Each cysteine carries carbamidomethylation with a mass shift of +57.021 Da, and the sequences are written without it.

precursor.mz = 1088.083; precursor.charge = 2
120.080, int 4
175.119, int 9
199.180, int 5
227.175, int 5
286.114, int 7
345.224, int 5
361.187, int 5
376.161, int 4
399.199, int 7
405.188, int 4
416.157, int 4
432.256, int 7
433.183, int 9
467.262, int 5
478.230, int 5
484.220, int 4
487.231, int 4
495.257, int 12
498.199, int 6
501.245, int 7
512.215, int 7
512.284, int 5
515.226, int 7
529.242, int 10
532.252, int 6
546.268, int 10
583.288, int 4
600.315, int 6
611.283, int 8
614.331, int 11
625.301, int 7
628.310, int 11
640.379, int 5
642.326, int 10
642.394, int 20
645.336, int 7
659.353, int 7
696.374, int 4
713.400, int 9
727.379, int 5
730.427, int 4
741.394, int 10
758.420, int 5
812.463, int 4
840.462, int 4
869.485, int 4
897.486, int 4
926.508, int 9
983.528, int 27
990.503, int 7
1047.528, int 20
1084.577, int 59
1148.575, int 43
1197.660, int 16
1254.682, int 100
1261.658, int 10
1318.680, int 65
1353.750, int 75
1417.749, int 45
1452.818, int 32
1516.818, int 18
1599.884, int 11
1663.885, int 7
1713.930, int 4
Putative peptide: ILGNNFVVGITGGGSM(ox)PLSAVR (confident)
Formula: C95H159N27O29S; Calculated monoisotopic mass: 2174.1518 Da; Matched intensity: 82%
Peak labels: y1 (175.119), y3 (345.224), y4 (432.256), y6 (642.394), y10 (990.503), y11 (1047.528), y12 (1148.575), y13 (1261.658), y14 (1318.680), y15 (1417.749), y16 (1516.818), y17 (1663.885), b2 (227.175), b5 (512.284), b6 (659.353), b7 (758.420), y8-64 (812.463), y9-64 (869.485), y10-64 (926.508), y11-64 (983.528), y12-64 (1084.577), y13-64 (1197.660), y14-64 (1254.682), y15-64 (1353.750), y16-64 (1452.818), y17-64 (1599.884), y18-64 (1713.930), b5-17 (495.257), b6-17 (642.326), b7-17 (741.394), b8-17 (840.462), b9-17 (897.486), a2 (199.180), a7 (730.427), GNN internal (286.114), NFV internal (361.187), NNF internal (376.161), LGNN internal (399.199), GNNF internal (433.183), imm F (120.080)

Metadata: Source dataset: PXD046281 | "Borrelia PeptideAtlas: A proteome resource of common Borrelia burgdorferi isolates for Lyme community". Sample: Borreliella burgdorferi. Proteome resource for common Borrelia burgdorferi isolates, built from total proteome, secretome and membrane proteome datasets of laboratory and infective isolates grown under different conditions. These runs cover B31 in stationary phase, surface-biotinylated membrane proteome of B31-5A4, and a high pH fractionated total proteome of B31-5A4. Sample conditions: run type: fraction series; strain: B31-5A4; extract: total proteome, high pH reversed-phase fractionation; fraction: fraction 6.